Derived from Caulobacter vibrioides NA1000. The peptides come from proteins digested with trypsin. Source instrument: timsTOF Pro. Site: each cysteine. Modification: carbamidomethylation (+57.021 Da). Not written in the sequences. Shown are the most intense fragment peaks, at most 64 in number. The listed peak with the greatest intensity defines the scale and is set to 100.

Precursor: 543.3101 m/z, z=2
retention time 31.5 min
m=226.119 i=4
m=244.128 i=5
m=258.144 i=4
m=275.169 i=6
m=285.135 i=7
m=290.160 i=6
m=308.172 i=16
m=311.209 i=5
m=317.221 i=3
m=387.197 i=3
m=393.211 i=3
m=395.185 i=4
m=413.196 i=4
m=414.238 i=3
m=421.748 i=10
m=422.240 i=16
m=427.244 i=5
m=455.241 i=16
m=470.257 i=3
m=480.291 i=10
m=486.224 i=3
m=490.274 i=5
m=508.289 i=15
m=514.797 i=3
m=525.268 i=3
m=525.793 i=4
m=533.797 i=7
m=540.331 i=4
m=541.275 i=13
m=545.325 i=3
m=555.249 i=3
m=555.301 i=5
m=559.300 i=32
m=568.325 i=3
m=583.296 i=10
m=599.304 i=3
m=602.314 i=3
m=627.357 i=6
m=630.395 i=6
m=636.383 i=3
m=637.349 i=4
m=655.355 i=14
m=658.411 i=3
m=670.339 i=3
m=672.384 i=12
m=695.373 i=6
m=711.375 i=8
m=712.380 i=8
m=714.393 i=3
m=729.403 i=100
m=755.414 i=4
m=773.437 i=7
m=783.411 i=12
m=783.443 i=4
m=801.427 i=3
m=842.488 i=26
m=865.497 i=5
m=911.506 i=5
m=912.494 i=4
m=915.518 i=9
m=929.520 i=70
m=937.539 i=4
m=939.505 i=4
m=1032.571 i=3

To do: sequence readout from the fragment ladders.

Precursor at m/z 543.3101 and 2+, hence neutral mass 1084.606 Da.

y ladder, starting at 19.018 for water plus a proton, read from the C-terminus:
y2 275.169: +256.151 = possibly K + Q (order not shown)
y3 422.240: +147.071 = F
y4 559.300: +137.060 = H
y5 672.384: +113.084 = L/I
y6 729.403: +57.019 = G
y7 842.488: +113.085 = L/I
y8 929.520: +87.032 = S
Going from the last y ion to the whole peptide (MH+): 156.09 = possibly R, or G + V (order not shown)

b series, reading in from the N-terminus, initial value a proton (1.007):
b 244.128: +243.121 = possibly D + K, or G + W, or R + S (order not shown)
b 414.238: +170.110 = possibly A + V, or G + L/I (order not shown)
b 939.505: +525.267 = a gap of unknown composition
Remainder from the last b ion to MH+ minus water: 128.10 = K

The complement of y 275.169 lies 128.05 from b 939.505: Q

Reading, N- to C-terminus: <156.09>SLGLHFQK (unresolved stretches are given as masses). Read L as L or I.

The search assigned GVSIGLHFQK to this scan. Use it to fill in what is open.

- GV: calculated 156.090, observed 156.09
Its calculated mass is 1084.603 Da, and the precursor gives 1084.606.

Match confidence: confident
Fragment annotation: y6 = 729.403, y8 = 929.520, y4 = 559.300, y7 = 842.488, GLHF internal = 455.241, GLH internal = 308.172, y3 = 422.240, y5-NH3 = 655.355, y5 = 672.384, y7++ = 421.748, y6-NH3 = 712.380, HF internal = 285.135, y2 = 275.169, y8-H2O = 911.506, b3 = 244.128, y2-NH3 = 258.144, b9 = 939.505, b3-H2O = 226.119, HFQ internal = 413.196, y8-NH3 = 912.494, y9++ = 514.797, b9++ = 470.257, b5 = 414.238